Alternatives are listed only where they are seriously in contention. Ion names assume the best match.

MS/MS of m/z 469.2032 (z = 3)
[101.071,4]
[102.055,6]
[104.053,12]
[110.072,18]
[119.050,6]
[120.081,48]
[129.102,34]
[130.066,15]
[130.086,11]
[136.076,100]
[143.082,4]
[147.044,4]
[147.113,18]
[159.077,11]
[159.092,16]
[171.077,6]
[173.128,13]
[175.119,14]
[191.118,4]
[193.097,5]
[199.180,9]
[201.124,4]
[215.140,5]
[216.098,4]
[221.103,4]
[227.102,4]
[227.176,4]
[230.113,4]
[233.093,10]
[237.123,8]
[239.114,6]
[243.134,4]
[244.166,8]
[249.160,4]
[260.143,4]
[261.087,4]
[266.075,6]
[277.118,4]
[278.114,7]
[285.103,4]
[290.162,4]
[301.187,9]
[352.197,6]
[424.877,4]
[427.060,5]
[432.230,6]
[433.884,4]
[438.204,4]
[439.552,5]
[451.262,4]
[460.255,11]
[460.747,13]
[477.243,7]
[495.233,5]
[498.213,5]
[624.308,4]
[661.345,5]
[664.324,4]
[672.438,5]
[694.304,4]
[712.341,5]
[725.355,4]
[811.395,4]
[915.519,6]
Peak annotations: 147.113 (y1+ +K), 244.166 (y2+ +P), 301.187 (y3+ +G), 432.230 (y4+ +M), 694.304 (y6+ +MM), 285.103 (b2+ +HM[+15.9949]), 498.213 (b4+ +VN), 129.102 (y1-H2O+), 130.086 (y1-NH3+), 221.103 (b2-CH4SO+), 104.053 (immonium M), 110.072 (immonium H)
Match: HM[+15.9949]VNVDMMMGPK - high, 90%
PTMs: oxidation on M2
Formula: C57H96N16O17S4
Monoisotopic mass: 1404.6022 Da
Mass error: -10.3 ppm
Explained intensity: 23%
Bond coverage: 7 of 11
Precursor neutral mass: 1404.588 Da
Order taken from the database: H1-M2, V3-N4, V5-D6

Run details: The sample derives from Salmo salar. Sample details: material: blood serum. Digestion was done with trypsin. How were the spectra acquired? On Q Exactive, using HCD.